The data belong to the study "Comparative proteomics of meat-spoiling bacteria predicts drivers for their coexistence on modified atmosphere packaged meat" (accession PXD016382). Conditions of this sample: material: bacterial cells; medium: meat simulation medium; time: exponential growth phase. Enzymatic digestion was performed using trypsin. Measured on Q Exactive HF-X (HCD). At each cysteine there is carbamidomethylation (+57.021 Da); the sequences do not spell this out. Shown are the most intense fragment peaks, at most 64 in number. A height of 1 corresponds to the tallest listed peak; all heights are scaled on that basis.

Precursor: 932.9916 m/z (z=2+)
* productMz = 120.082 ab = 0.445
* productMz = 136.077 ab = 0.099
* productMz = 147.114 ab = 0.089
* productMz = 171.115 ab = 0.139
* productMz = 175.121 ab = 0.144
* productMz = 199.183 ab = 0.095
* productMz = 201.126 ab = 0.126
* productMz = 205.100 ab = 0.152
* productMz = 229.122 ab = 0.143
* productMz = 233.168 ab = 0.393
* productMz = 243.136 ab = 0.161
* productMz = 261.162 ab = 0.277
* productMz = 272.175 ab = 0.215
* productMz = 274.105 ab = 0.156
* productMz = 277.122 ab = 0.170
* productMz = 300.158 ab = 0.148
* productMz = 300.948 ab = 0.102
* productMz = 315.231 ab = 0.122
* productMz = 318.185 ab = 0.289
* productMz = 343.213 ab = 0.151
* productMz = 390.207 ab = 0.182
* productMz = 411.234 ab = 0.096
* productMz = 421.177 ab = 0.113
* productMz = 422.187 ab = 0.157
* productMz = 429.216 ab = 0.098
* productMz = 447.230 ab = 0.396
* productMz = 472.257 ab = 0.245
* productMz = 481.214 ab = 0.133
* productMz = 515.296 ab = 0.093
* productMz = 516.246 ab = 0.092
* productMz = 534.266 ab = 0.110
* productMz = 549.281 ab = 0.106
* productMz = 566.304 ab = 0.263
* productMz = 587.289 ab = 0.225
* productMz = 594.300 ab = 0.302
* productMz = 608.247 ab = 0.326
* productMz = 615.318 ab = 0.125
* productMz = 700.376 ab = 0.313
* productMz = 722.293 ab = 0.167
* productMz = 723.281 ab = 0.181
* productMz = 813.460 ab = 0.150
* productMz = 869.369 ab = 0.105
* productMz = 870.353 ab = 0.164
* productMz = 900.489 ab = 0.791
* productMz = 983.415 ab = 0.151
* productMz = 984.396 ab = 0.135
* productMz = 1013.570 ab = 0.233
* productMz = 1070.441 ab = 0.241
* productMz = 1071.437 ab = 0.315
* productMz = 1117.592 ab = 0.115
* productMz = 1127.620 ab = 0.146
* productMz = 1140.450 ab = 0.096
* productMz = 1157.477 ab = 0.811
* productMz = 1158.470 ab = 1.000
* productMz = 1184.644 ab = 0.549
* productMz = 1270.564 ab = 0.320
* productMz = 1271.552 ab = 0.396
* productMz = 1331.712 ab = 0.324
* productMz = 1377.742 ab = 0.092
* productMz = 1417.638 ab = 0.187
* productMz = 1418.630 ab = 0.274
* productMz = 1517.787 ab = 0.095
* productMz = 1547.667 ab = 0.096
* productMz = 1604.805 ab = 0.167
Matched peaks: 175.121 [y1 +R] | 272.175 [y2 +P] | 343.213 [y3 +A] | 472.257 [y4 +E] | 587.289 [y5 +D] | 700.376 [y6 +L] | 813.460 [y7 +I] | 900.489 [y8 +S] | 1013.570 [y9 +I] | 1127.620 [y10 +N] | 1184.644 [y11 +G] | 1331.712 [y12 +F] | 1517.787 [y14 +GE] | 1604.805 [y15 +S] | 261.162 [b2 +LF] | 534.266 [b5 +SGE] | 516.246 [b5-H2O] | 233.168 [a2] | 274.105 [int. SGE] | 421.177 [int. FSGE] | 120.082 [imm. F]
Ranking: {"LFSGEFGNISILDEAPR": "near certain, 99%"}
Modified residues: none | Elemental formula: C84H129N21O27 | Calculated monoisotopic mass: 1863.9367 Da | Precursor mass error: +17.1 ppm | Matched intensity: 37% | Protein match: Helix-turn-helix domain-containing protein (RAK27_03235, A0AAW9K1J6) | Position in protein: 492-508 | Protein's organism: Carnobacterium maltaromaticum | Order taken from the database: L1-F2, G4-E5